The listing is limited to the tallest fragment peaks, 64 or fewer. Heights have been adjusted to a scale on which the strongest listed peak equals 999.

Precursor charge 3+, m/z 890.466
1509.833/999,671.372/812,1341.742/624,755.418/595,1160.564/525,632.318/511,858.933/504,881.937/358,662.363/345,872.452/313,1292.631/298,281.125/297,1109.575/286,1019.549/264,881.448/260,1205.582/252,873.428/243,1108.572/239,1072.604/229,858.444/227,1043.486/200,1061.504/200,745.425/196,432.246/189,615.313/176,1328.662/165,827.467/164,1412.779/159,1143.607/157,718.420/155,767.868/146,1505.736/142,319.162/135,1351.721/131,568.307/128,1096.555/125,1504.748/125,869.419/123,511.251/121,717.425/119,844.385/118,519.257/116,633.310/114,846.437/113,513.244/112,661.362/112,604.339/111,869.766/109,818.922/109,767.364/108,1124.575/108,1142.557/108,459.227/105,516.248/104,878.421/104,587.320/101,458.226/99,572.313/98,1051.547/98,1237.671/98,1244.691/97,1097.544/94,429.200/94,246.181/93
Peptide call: VKDM(ox)AAPGTSSVPAPTAGNAEKLEIAK - probable, 90%
Explained intensity: 45%; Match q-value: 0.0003; Neutral mass: 2668.376 Da
Peaks accounted for:
1072.604,y10
1244.691,y12 +TA
1341.742,y13 +P
671.372,y13++
1412.779,y14 +A
1509.833,y15 +P
755.418,y15++
1019.549,y21++
632.318,b6
1061.504,b11
1160.564,b12 +V
1328.662,b14 +PA
662.363,y13-H2O++
568.307,b6-CH4SO
869.419,b9-H2O
1043.486,b11-H2O
1142.557,b12-H2O
1096.555,b23-H2O++

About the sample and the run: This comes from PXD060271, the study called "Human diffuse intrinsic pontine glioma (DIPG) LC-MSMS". The sample under study is from Homo sapiens. Proteins were cut into peptides with trypsin. For these measurements the instrument was Q Exactive HF and fragmentation was done by HCD.